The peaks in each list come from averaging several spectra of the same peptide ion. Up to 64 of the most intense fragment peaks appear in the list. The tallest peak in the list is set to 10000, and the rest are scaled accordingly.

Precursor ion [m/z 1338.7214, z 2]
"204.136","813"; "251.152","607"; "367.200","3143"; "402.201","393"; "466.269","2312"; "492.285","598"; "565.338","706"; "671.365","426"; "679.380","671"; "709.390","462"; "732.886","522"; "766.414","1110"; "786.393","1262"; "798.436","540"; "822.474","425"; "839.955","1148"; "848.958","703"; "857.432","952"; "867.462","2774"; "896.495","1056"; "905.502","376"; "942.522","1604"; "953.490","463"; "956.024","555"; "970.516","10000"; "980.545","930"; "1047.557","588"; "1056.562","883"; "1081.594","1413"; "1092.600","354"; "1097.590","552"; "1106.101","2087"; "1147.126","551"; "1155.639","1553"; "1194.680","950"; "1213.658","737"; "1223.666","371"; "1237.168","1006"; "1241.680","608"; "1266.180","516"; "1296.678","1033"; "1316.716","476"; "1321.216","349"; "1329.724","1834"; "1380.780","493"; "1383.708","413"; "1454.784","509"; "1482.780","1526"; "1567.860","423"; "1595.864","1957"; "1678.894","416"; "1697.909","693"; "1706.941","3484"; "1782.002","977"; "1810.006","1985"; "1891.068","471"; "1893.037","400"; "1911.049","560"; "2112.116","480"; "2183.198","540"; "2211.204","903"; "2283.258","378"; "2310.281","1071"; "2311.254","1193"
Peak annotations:
y2	204.136
y3	367.200
y4	466.269
y5	565.338
y6	679.380
y7	766.414
y8	867.462
y9	980.545
y10	1081.594
y11	1194.680
y13	1380.780
y16	1706.941
y18	1891.068
y22 2+	1213.658
b2	251.152
b5	671.365
b6	786.393
b7	857.432
b8	970.516
b11	1296.678
b12	1383.708
b13	1482.780
b14	1595.864
b14 2+	798.436
b15 2+	848.958
b16	1810.006
b16 2+	905.502
b17	1911.049
b17 2+	956.024
b19	2112.116
b19 2+	1056.562
b20	2211.204
b20 2+	1106.101
b21 2+	1155.639
b22 2+	1237.168
b8-NH3	953.490
b13-H2O 2+	732.886
b15-H2O	1678.894
b15-H2O 2+	839.955
b16-H2O 2+	896.495
b17-H2O	1893.037
b19-H2O 2+	1047.557
b20-NH3 2+	1097.590
b21-NH3 2+	1147.126
a8	942.522
a13	1454.784
a14	1567.860
a16	1782.002
a20	2183.198
p-H2O 2+	1329.724
internal-TSNV	402.201
Interpretation: LHTYRDAIPTQSVLTITSNVVYGK, very strong
PTMs: none; Chemical formula: C120H194N32O37; Backbone bonds with an ion: 17 of 23; Protein match: Formate acetyltransferase 1 (pflB, P09373); Position in protein: 592-615; Order not shown by the fragments: L1-H2, T3-R5, P9-Q11, G23-K24

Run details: The sample material stems from Escherichia coli. Peptide fragmentation: HCD.